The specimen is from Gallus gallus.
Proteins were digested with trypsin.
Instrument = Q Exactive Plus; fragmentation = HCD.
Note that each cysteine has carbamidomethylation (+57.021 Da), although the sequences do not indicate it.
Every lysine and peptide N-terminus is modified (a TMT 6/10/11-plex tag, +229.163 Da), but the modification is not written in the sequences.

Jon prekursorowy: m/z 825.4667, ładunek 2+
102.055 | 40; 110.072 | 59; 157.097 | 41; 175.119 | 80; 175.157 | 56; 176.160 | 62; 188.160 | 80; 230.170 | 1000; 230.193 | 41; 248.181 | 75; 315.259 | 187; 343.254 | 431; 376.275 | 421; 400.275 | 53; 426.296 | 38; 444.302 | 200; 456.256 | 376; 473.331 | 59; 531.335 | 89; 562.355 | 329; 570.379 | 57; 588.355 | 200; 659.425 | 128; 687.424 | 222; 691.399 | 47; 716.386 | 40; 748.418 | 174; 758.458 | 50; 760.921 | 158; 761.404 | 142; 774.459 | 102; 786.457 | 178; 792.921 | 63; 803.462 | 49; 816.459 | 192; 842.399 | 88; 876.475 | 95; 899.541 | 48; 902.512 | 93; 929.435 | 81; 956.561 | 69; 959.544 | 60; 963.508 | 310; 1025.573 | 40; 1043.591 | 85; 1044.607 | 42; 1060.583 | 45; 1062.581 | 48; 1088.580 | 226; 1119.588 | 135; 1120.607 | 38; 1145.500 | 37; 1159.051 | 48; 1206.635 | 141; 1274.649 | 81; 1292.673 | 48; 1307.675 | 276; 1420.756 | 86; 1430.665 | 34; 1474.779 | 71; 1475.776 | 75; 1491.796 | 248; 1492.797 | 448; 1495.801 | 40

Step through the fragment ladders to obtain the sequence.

Precursor m/z = 825.4667, charge = 2+, neutral mass = 1648.919 Da.

y ladder (C-terminus first), start = water + proton (19.018):
y1 376.275: +357.257 = K(+229.16)
y2 562.355: +186.080 = W
y3 691.399: +129.044 = E
y4 748.418: +57.019 = G
y5 876.475: +128.057 = Q
y6 963.508: +87.033 = S
y7 1062.581: +99.073 = V
y8 1119.588: +57.007 = G
y9 1206.635: +87.047 = S
y10 1307.675: +101.040 = T
Remainder from the last y ion to MH+: 342.25 = L/I with the terminal +229.16

b series (read from the N-terminus; start 1.007, a proton):
b1 343.254: +342.247 = L/I with the terminal +229.16
b2 444.302: +101.048 = T
b3 531.335: +87.033 = S
b4 588.355: +57.020 = G
b5 687.424: +99.069 = V
b6 774.459: +87.035 = S
b7 902.512: +128.053 = Q
b8 959.544: +57.032 = G
b9 1088.580: +129.036 = E
b10 1274.649: +186.069 = W
How far from the last b ion to MH+ minus water? 357.27 = K(+229.16)

The match is the peptide LTSGVSQGEWK. Its calculated mass is 1648.919 Da. Caveat: nothing in these steps tells L from I.

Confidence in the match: confident
Fragment matches:
- 376.275: y1+ +K
- 562.355: y2+ +W
- 691.399: y3+ +E
- 748.418: y4+ +G
- 876.475: y5+ +Q
- 963.508: y6+ +S
- 1062.581: y7+ +V
- 1119.588: y8+ +G
- 1206.635: y9+ +S
- 1307.675: y10+ +T
- 343.254: b1+ +L
- 444.302: b2+ +T
- 531.335: b3+ +S
- 588.355: b4+ +G
- 687.424: b5+ +V
- 774.459: b6+ +S
- 902.512: b7+ +Q
- 959.544: b8+ +G
- 1088.580: b9+ +E
- 1274.649: b10+ +W
- 426.296: b2-H2O+
- 315.259: a1+
- 659.425: a5+
- 1060.583: a9+
- 816.459: p-H2O++
- 157.097: int(GV)
- 102.055: immonium E
- 230.170: tag ion